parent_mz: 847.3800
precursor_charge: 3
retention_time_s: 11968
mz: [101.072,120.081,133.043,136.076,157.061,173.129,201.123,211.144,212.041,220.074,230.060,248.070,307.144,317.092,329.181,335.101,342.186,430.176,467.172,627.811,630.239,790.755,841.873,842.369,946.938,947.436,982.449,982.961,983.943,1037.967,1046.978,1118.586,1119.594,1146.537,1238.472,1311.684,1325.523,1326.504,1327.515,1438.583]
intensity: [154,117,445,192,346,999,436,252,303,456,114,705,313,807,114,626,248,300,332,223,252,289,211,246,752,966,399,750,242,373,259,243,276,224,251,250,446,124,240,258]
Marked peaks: y(2) = 307.144, y(3) = 467.172, y(4) = 630.239, y(10) = 1238.472, y(11) = 1325.523, y(14) 2+ = 841.873, y(16) 2+ = 946.938, y(17) 2+ = 982.449, y(18) 2+ = 1046.978, b(2) = 248.070, b(3) = 335.101, y(18)-H2O 2+ = 1037.967, b(2)-H2O = 230.060, b(3)-H2O = 317.092, b(4)-H2O = 430.176, b(18)-NH3 2+ = 947.436, a(1) = 133.043, a(2) = 220.074, internal-SL-CO = 173.129, internal-SL = 201.123, internal-PI = 211.144, internal-PIM = 342.186, Imm-Y = 136.076, y(14) 2+ 13C = 842.369
Sequence: C(+57.02)SSLQ(+0.98)APIMLLSGHEGEVYC(+57.02)C(+57.02)K [95%] / C(+57.02)SSLQAPIMLLSGHEGEVYC(+57.02)C(+57.02)K via the M+1 peak [5%]
A deamidated peptide is hard to tell from a heavier isotope of the unmodified one.
Modifications: carbamidomethylation on C1, deamidation on Q5, carbamidomethylation on C20 and carbamidomethylation on C21
Formula: C106H170N28O36S4
Error: -1.3 ppm
Bond coverage: 11 of 21
Measured neutral mass: 2539.118 Da
Residues whose order the peaks leave open: C1-S2, P7-I8, M9-L11, G13-V18, C21-K22

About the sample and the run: Sample from Homo sapiens. Experimental condition: material: formalin-fixed paraffin-embedded tumor tissue; clinical group: diffuse large B-cell lymphoma; mixed: patient tumor and super-SILAC cell line standard; extract: tryptic peptides, strong anion exchange fractionation. The protease used was trypsin. Fragmentation technique: HCD.